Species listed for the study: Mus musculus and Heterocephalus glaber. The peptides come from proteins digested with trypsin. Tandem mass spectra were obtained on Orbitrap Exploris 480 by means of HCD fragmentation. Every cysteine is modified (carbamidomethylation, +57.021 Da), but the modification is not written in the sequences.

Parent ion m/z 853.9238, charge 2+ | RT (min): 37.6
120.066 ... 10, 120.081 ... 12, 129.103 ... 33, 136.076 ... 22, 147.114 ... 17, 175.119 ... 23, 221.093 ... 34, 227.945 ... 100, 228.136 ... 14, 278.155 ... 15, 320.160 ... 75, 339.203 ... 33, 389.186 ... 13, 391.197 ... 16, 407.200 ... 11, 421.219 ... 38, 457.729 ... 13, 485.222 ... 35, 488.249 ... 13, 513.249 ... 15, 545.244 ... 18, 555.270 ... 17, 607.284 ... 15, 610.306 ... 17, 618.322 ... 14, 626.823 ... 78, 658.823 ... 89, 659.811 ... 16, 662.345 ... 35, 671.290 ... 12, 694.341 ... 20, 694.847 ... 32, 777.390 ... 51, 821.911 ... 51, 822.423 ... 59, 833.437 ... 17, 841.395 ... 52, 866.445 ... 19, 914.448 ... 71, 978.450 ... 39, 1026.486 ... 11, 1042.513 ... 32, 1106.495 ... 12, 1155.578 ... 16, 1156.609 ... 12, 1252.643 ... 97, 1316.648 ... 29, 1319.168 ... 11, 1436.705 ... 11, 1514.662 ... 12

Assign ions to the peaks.
y(1) 175.119
y(3) 485.222
y(5) 671.290
y(7) 841.395
y(8) 978.450
y(9) 1106.495
y(10)++ 610.306
y(11) 1316.648
y(11)++ 658.823
y(12)++ 694.341
b(2) 221.093
b(3) 320.160
b(4) 391.197
b(5) 488.249
b(8) 866.445
y(3)-CH4SO 421.219
y(5)-CH4SO 607.284
y(7)-CH4SO 777.390
y(8)-CH4SO 914.448
y(9)-CH4SO 1042.513
y(9)-NH3++ 545.244
y(11)-CH4SO 1252.643
y(11)-CH4SO++ 626.823
y(12)-CH4SO++ 662.345
internal GVA 228.136
internal PLQ 339.203
immonium Y 136.076
y(12)++ isotope 694.847

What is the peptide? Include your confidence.
YGVAPLQHGLADYM[+15.9949]R - 99%

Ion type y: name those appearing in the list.
y1, y3, y5, y7, y8, y9, y10, y11 and y12.